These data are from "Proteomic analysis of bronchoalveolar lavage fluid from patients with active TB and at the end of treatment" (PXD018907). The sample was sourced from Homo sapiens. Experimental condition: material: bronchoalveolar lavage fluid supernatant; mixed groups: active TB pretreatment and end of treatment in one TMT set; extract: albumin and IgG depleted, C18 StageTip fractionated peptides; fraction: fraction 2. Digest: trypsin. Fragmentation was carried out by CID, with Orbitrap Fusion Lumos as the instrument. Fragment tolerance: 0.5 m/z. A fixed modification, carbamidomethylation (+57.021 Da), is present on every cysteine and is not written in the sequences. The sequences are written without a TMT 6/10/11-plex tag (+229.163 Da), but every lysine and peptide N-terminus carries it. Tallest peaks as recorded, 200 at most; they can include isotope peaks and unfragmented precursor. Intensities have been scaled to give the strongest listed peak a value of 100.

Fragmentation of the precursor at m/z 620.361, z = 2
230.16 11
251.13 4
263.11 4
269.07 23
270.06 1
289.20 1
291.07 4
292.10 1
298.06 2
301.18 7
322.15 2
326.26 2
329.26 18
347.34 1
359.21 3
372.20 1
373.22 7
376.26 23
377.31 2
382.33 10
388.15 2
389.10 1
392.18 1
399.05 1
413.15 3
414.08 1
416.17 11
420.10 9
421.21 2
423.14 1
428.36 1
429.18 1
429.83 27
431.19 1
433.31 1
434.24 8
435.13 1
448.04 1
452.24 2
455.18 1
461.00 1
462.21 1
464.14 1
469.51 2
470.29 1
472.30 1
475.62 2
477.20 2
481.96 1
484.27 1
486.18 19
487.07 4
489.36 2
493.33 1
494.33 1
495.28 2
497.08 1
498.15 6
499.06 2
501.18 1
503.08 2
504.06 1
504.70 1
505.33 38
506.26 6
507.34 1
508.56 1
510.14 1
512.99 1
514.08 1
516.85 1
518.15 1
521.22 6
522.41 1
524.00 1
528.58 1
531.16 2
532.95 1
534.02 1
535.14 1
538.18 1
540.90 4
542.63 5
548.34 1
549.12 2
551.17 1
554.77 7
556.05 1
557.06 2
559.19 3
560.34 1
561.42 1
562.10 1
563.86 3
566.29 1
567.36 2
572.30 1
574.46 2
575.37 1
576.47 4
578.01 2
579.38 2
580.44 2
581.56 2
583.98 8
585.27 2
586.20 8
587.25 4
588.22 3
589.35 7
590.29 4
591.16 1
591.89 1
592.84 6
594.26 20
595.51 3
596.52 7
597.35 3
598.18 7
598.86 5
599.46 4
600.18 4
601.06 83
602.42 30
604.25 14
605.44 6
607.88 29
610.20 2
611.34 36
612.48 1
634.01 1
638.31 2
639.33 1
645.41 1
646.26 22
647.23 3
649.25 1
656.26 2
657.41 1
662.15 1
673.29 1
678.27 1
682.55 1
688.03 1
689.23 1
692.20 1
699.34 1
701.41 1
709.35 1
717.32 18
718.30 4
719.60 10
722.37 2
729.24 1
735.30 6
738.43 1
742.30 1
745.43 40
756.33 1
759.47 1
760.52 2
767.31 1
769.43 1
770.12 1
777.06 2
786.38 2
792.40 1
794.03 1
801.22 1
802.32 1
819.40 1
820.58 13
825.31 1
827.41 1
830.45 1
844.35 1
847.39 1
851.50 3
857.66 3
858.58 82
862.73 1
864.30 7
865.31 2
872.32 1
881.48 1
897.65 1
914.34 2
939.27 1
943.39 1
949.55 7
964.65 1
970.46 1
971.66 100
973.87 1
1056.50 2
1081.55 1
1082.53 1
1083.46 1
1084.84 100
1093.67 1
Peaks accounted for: {"269.07": "y2", "382.33": "y3", "495.28": "y4", "594.26": "y5", "359.21": "b1", "646.26": "b4", "745.43": "b5", "858.58": "b6", "971.66": "b7", "1084.84": "b8", "611.34": "parent-H2O^2", "647.23": "b4 13C"}
First choice: EATDVIIIH
Estimated probability: 99%
Modifications: only the fixed ones
Theoretical neutral mass: 1238.7073 Da
Matched intensity: 38%
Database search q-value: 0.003
Protein's organism: Homo sapiens
Measured neutral mass: 1238.707 Da
Specificity: one end was not made by the enzyme
Order taken from the database: A2-D4